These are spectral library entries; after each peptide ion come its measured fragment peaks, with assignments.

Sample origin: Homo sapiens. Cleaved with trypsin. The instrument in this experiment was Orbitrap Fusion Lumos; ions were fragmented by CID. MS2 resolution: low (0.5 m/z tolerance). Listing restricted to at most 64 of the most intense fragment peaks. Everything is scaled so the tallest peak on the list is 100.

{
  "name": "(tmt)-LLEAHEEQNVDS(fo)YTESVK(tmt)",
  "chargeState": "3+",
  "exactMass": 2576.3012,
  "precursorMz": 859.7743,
  "Mz": [376.30, 461.82, 475.38, 526.29, 562.39, 585.44, 590.30, 624.99, 633.38, 638.79, 647.46, 656.44, 666.69, 670.47, 673.59, 675.18, 682.95, 688.09, 691.48, 696.98, 745.85, 754.42, 780.36, 788.97, 792.54, 793.49, 806.51, 824.04, 830.11, 838.44, 839.13, 841.88, 842.61, 844.67, 847.87, 848.56, 870.56, 893.50, 922.54, 926.54, 934.97, 935.64, 943.96, 955.49, 961.81, 978.98, 994.68, 997.02, 999.65, 1008.50, 1043.06, 1051.88, 1052.59, 1070.62, 1083.89, 1092.63, 1101.70, 1139.81, 1140.63, 1167.61, 1185.63, 1186.67, 1284.67, 1398.73],
  "i": [33, 16, 22, 18, 48, 23, 25, 7, 9, 11, 86, 12, 6, 8, 9, 6, 19, 10, 41, 100, 15, 70, 7, 45, 48, 18, 13, 10, 19, 12, 10, 13, 20, 22, 23, 20, 28, 9, 11, 6, 33, 8, 18, 17, 6, 7, 7, 11, 29, 41, 29, 33, 16, 34, 10, 54, 8, 7, 9, 11, 88, 11, 18, 16],
  "label": ["y1", "b6++", "y2", "b7++", "y3", "b3", "b8++", "", "", "", "b9++", "b4", "", "", "", "", "", "b10-H2O++", "y4", "b10++", "", "b11++", "", "", "y5", "", "", "", "", "", "", "", "", "", "", "", "", "", "b6", "", "b14-H2O++", "", "b14++", "y6", "y14++", "", "", "y15++", "b15-H2O++", "b15++", "b16-H2O++", "b16++", "", "y7", "", "b17-H2O++", "b17++", "", "", "y8-H2O", "y8", "y8 isotope", "y9", "y10"]
}
Match probability: 0.90

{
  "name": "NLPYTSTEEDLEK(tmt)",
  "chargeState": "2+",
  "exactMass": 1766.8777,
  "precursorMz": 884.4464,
  "Mz": [376.26, 377.37, 505.37, 506.32, 589.34, 618.41, 733.54, 734.51, 753.52, 761.65, 762.41, 771.38, 827.90, 855.32, 858.30, 862.53, 863.57, 867.08, 875.99, 906.58, 991.59, 992.63, 1036.46, 1092.58, 1093.61, 1166.53, 1179.67, 1180.67, 1264.64, 1280.84, 1281.74, 1393.68, 1444.82, 1540.79, 1541.79],
  "i": [5, 1, 3, 1, 1, 3, 2, 2, 3, 1, 6, 100, 2, 1, 2, 4, 3, 4, 1, 1, 3, 2, 1, 2, 3, 1, 3, 5, 2, 2, 4, 3, 1, 1, 6],
  "label": ["y1", "y1 isotope", "y2", "y2 isotope", "b5", "y3", "y4", "", "", "", "", "", "", "", "", "y5", "y5 isotope", "", "", "", "y6", "", "", "y7", "", "", "y8", "", "", "y9", "", "", "", "", ""]
}
Match probability: 0.99

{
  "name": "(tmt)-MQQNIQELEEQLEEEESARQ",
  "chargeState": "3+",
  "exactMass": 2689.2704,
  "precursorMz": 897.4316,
  "Mz": [303.13, 374.26, 461.28, 551.47, 560.37, 590.33, 608.01, 629.32, 672.45, 691.42, 719.44, 736.99, 747.91, 777.65, 784.63, 798.50, 800.88, 830.54, 831.56, 833.57, 842.89, 844.53, 845.84, 848.64, 849.61, 850.49, 853.55, 854.48, 857.57, 858.82, 862.15, 864.67, 865.55, 869.65, 870.54, 875.49, 876.35, 879.51, 881.03, 885.53, 921.88, 941.42, 959.54, 972.62, 977.53, 986.56, 1000.64, 1006.59, 1051.13, 1072.63, 1101.63, 1115.66, 1150.00, 1159.04, 1160.66, 1185.66, 1214.75, 1272.75, 1273.75, 1343.74, 1350.87, 1472.78, 1600.86, 1713.96],
  "i": [5, 5, 8, 7, 5, 6, 4, 3, 5, 4, 6, 4, 3, 4, 3, 3, 6, 3, 4, 3, 5, 10, 8, 15, 3, 4, 4, 3, 30, 5, 5, 12, 4, 3, 4, 14, 5, 12, 3, 3, 7, 3, 3, 6, 10, 6, 7, 4, 7, 6, 11, 12, 5, 5, 4, 15, 9, 100, 6, 9, 3, 5, 4, 4],
  "label": ["y2", "y3", "y4", "", "", "y5", "", "", "", "", "y6", "b10++", "", "", "", "", "b11++", "y7-H2O", "", "", "", "b5", "", "b12-H2O++ or y7", "", "", "", "", "b12++", "", "", "", "", "", "", "", "", "", "", "", "", "", "y8-H2O", "b6", "y8", "b14++", "", "", "b15++", "y9-H2O", "b7 or y18++", "b16++", "", "b17++", "", "b18-H2O++", "b8", "b19++", "", "b9", "", "b10", "b11", "b12"]
}
Match probability: 0.99

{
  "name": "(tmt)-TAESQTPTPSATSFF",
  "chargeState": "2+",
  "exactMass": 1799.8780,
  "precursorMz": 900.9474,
  "Mz": [331.17, 358.20, 376.38, 377.10, 387.20, 395.19, 433.21, 443.29, 451.19, 471.34, 489.42, 531.31, 572.21, 573.21, 590.46, 642.34, 651.31, 667.47, 692.82, 701.80, 703.54, 718.61, 727.33, 736.23, 738.30, 746.41, 747.38, 756.44, 757.38, 771.43, 772.41, 800.99, 809.32, 809.99, 818.88, 830.60, 847.51, 848.48, 857.38, 869.00, 870.43, 873.61, 883.61, 886.17, 892.51, 937.47, 954.49, 955.50, 1027.58, 1028.57, 1045.57, 1046.56, 1047.26, 1055.55, 1056.55, 1123.46, 1229.71, 1230.71, 1271.65, 1300.76, 1301.76, 1401.81, 1402.75, 1489.80],
  "i": [14, 5, 7, 6, 6, 15, 8, 6, 100, 20, 5, 8, 5, 8, 7, 14, 7, 6, 11, 19, 5, 9, 37, 24, 6, 33, 23, 46, 39, 6, 5, 28, 12, 85, 10, 41, 73, 51, 8, 7, 5, 11, 53, 6, 14, 5, 40, 61, 5, 8, 48, 58, 7, 22, 29, 4, 5, 10, 8, 6, 14, 10, 19, 9],
  "label": ["b1", "", "", "", "", "", "", "", "", "", "", "b3", "y5", "", "a4", "y6-NH3", "", "", "", "", "", "", "", "", "y7-H2O", "b5", "", "y7", "", "", "", "", "", "", "", "", "b6", "b6 isotope", "y8", "", "", "", "", "", "", "", "y9", "", "b8-H2O", "b8-NH3", "b8", "", "", "y10", "", "", "b10", "", "", "b11", "", "b12", "", ""]
}
Match probability: 0.99